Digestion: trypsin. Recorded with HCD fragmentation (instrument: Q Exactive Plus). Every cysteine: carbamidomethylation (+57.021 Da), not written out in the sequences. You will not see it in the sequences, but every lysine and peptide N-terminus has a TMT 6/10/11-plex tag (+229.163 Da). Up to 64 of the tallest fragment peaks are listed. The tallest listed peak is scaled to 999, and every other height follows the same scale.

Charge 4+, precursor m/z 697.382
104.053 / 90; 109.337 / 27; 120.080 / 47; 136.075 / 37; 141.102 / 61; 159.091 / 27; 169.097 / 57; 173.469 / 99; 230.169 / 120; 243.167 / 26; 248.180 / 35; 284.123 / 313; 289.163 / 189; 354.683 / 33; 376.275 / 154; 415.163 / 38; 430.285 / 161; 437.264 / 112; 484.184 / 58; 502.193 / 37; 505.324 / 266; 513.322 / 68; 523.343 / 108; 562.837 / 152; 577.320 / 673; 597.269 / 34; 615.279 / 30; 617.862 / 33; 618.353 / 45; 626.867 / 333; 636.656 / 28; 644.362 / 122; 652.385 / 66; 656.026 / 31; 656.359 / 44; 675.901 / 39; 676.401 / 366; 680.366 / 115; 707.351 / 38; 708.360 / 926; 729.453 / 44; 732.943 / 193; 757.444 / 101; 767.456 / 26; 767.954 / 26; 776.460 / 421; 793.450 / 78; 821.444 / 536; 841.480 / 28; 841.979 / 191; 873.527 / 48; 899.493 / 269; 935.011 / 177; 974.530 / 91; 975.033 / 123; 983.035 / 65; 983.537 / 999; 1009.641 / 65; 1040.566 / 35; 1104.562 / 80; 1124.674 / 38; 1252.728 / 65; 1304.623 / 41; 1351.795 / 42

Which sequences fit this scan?
SLM(ox)MLPADMSLVQDKEFK - confident, 99%

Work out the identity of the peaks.
983.537 y13^2 | 708.360 b4 | 577.320 b3 | 821.444 b5 | 776.460 y9^2 | 676.401 y7^2 | 626.867 y6^2 | 284.123 internal-PAD | 899.493 y11^2 | 505.324 y4^2 | 732.943 y8^2 | 841.979 y10^2 | 935.011 y12^2 | 430.285 b2 | 376.275 y1 | 562.837 y5^2 | 975.033 y13-NH3^2 | 644.362 b4-CH4SO | 230.169 intact tag | 680.366 a4 | 523.343 y2 | 757.444 b5-CH4SO | 974.530 y13-H2O^2 | 104.053 M immonium | 1104.562 b8 | 793.450 a5 | 513.322 b3-CH4SO | 652.385 y3 | 1009.641 y4 | 1252.728 y6 | 141.102 internal-PA-CO | 169.097 internal-PA | 120.080 F immonium | 618.353 y6-NH3^2 | 656.359 y13^3 M+1 | 1351.795 y7 | 1304.623 b10-H2O | 1124.674 y5 | 415.163 internal-PADM | 502.193 internal-PADMS | 1040.566 b8-CH4SO | 617.862 y6-H2O^2 | 656.026 y13^3 | 615.279 internal-PADMSL | 767.954 y9-H2O^2 M+1 | 767.456 y9-H2O^2